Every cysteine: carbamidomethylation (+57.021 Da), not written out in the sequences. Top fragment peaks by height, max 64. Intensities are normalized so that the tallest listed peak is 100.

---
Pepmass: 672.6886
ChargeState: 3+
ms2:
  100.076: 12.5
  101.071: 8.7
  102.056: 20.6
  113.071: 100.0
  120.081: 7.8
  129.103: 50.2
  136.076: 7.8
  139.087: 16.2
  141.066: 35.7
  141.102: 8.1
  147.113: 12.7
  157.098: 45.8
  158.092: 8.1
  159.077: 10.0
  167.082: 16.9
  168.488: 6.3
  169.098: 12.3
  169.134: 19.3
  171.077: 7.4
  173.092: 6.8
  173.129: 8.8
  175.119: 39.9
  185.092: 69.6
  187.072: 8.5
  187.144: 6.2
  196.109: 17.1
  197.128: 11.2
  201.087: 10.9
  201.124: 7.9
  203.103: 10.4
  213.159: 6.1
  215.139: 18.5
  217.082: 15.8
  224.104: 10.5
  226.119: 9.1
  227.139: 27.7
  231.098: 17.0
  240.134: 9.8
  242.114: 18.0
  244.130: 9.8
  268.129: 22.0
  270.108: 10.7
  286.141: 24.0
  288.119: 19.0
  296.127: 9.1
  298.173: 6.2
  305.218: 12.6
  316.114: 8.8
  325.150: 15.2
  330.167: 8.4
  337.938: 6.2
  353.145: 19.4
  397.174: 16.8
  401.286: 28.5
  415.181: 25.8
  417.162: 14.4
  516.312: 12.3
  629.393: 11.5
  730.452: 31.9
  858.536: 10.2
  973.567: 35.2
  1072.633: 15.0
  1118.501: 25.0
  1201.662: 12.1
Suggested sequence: [Delta:H(2)C(2)]-TGTEITDAEVDKTIDILR, fairly confident, 90%
PTMs: an acetaldehyde adduct on the N-terminus | Theoretical neutral mass: 2015.0423 Da | Precursor neutral mass: 2015.044 Da
Peaks accounted for:
* 100.076 = a1
* 102.056 = imm E
* 157.098 = a2
* 158.092 = y1-17
* 167.082 = b2-18
* 175.119 = y1
* 185.092 = b2
* 268.129 = b3-18
* 270.108 = internal GTE-18
* 286.141 = b3
* 288.119 = internal GTE
* 316.114 = internal DAE
* 330.167 = internal ITD
* 397.174 = b4-18
* 401.286 = y3
* 415.181 = b4
* 417.162 = internal TDAE
* 516.312 = y4
* 629.393 = y5
* 730.452 = y6
* 858.536 = y7
* 973.567 = y8
* 1072.633 = y9
* 1201.662 = y10

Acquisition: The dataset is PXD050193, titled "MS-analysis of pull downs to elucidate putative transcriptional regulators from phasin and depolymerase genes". Sample organism: Cupriavidus necator H16. Sample details: strain: Re2058/pCB113 (derived from H16); material: promoter pull-down eluate from crude protein extract; medium: mineral salts medium with canola oil and urea; treatment: promoter DNA pull-down. Proteolysis: trypsin. Run on Q Exactive HF. Fragments with a clear isotope pattern were recalculated as singly charged ions.